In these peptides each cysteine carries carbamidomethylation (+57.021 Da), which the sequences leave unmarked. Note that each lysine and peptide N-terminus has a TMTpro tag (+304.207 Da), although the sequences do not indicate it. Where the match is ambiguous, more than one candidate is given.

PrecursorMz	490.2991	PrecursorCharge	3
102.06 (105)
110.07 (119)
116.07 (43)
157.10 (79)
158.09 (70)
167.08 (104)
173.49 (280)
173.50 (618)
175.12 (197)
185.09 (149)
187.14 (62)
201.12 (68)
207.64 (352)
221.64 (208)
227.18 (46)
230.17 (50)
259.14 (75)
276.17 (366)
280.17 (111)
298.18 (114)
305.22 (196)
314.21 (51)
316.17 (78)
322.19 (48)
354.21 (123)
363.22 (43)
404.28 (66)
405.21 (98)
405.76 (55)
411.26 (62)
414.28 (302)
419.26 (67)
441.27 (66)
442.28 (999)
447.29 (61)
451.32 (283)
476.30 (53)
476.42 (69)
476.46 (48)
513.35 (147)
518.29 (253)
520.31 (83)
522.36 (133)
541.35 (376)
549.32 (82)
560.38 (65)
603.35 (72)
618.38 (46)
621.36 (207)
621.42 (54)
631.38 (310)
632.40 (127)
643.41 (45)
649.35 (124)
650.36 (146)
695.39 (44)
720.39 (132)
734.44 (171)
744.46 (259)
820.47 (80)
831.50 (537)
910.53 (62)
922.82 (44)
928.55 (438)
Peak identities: 175.12 -> y1 +R | 276.17 -> y2 +T | 405.21 -> y3 +E | 518.29 -> y4 +L | 631.38 -> y5 +I | 744.46 -> y6 +L | 831.50 -> y7 +S | 928.55 -> y8 +P | 442.28 -> b1 +H | 221.64 -> b1++ | 541.35 -> b2 +V | 363.22 -> b4++ +PS | 476.30 -> b6++ +LI | 158.09 -> y1-NH3 | 259.14 -> y2-NH3 | 910.53 -> y8-H2O | 354.21 -> b4-H2O++ | 414.28 -> a1 | 513.35 -> a2 | 157.10 -> internal PS-CO | 167.08 -> internal PS-H2O | 185.09 -> internal PS | 201.12 -> internal SL | 227.18 -> internal LI | 280.17 -> internal PSL-H2O | 298.18 -> internal PSL | 314.21 -> internal SLI | 411.26 -> internal PSLI | 102.06 -> imm. E | 110.07 -> imm. H | 305.22 -> whole tag
Match: HVPSLILETR - high, 99%
PTMs: only the fixed ones | Bonds covered: 9 of 9 | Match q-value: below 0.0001 | Protein: Acetoacetyl-CoA synthetase (Aacs, Q9D2R0) | Taxon: Mus musculus | Neutral mass: 1467.875 Da

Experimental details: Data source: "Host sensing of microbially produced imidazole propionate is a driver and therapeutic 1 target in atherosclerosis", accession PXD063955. Material from Mus musculus was analysed. The digesting enzyme was trypsin. MS instrument: Orbitrap Fusion | fragmentation: HCD.